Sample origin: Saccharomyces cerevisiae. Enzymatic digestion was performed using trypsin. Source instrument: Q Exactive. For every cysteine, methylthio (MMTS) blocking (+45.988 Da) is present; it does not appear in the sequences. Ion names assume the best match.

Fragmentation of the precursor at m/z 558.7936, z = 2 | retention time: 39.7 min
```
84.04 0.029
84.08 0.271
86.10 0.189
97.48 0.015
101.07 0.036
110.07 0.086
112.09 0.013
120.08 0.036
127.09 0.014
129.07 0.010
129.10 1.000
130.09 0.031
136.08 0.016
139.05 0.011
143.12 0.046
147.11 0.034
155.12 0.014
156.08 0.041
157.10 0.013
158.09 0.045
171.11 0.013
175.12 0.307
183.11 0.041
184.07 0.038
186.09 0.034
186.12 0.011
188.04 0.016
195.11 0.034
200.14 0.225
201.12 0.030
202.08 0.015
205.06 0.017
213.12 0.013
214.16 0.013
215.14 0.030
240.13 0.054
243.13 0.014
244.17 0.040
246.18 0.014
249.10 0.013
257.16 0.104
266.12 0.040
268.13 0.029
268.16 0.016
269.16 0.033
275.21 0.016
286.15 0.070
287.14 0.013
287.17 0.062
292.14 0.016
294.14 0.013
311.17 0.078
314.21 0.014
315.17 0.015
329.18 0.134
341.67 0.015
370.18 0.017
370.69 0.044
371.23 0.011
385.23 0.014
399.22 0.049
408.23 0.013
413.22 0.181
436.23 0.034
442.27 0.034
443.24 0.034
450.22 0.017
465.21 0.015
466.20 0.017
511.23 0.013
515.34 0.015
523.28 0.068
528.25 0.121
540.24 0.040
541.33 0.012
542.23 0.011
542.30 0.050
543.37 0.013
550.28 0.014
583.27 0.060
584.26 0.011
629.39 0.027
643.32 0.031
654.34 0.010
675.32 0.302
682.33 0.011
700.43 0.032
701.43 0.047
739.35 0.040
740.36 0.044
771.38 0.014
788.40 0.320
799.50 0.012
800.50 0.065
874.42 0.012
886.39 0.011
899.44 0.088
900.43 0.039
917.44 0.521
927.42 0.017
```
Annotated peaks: 175.12 [y1]; 413.22 [y3]; 528.25 [y4]; 675.32 [y5]; 788.40 [y6]; 917.44 [y7]; 523.28 [y8^2]; 200.14 [b2]; 329.18 [b3]; 442.27 [b4]; 158.09 [y1-NH3]; 511.23 [y4-NH3]; 771.38 [y6-NH3]; 899.44 [y7-H2O]; 450.22 [y7-H2O^2]; 183.11 [b2-NH3]; 311.17 [b3-H2O]; 213.12 [b4-NH3^2]; 550.28 [precursor-NH3^2]; 215.14 [int. EL-CO]; 243.13 [int. EL]; 371.23 [int. KEL]; 84.04 [imm E-H2O]; 84.08 [imm K-NH3]; 86.10 [imm L/I]; 110.07 [imm H]; 112.09 [imm R-NH3]; 120.08 [imm F]
Ranked matches:
  AKELFDTHR, 99%
Monoisotopic mass: 1115.5724 Da; Mass error: +0.3 ppm; From protein: Putative proline--tRNA ligase YHR020W (YHR020W, P38708); Location: 588-596; Protein's organism: Saccharomyces cerevisiae
Likely interfering peptide: GSGIVASPAVKK (2+, m/z 557.33): 147.11 [y1]; 202.08 [b3]; 275.21 [y2]; 315.17 [b4]; 629.39 [y6]; 700.43 [y7]